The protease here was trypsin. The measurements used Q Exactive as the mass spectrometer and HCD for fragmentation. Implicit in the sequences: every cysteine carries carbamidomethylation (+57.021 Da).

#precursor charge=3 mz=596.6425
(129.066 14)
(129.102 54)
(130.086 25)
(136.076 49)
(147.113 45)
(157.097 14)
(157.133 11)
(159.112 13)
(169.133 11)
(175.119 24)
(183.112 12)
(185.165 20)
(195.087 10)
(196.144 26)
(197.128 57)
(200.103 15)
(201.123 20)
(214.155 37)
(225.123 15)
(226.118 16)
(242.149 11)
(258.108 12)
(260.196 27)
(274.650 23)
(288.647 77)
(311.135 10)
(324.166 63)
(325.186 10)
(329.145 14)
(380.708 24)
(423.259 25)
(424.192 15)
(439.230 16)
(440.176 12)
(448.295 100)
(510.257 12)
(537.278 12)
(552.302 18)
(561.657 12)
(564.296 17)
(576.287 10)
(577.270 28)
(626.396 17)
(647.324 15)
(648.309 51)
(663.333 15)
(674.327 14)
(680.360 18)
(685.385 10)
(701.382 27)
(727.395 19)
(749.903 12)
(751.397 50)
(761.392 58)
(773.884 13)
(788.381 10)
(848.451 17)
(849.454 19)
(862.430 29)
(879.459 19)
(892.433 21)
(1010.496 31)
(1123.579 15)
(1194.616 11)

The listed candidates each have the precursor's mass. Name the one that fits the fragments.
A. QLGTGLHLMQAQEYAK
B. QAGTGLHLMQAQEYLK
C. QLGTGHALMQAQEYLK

QLGTGHALMQAQEYLK, choice C. Totals of matched b and y ions: 4 for A, 10 for B and 12 for C.

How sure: 0.99
Interpreted peaks: 129.102 y1-H2O, 130.086 y1-NH3, 136.076 immonium Y, 147.113 y1, 195.087 int. GH, 200.103 int. QA, 214.155 a2, 225.123 b2-NH3, 242.149 b2, 258.108 int. QE, 260.196 y2, 288.647 b6-H2O++, 311.135 int. AQE-H2O, 324.166 b7-H2O++, 329.145 int. AQE, 380.708 b8-H2O++, 423.259 y3, 439.230 b5-H2O, 510.257 b10-H2O++, 552.302 y4, 576.287 b6-H2O, 577.270 b6-NH3, 647.324 b7-H2O, 648.309 b7-NH3, 663.333 y5-NH3, 674.327 b13-H2O++, 680.360 y5, 751.397 y6, 761.392 b8-NH3, 773.884 y14++, 862.430 y7-NH3, 879.459 y7, 892.433 b9-NH3, 1010.496 y8, 1123.579 y9, 1194.616 y10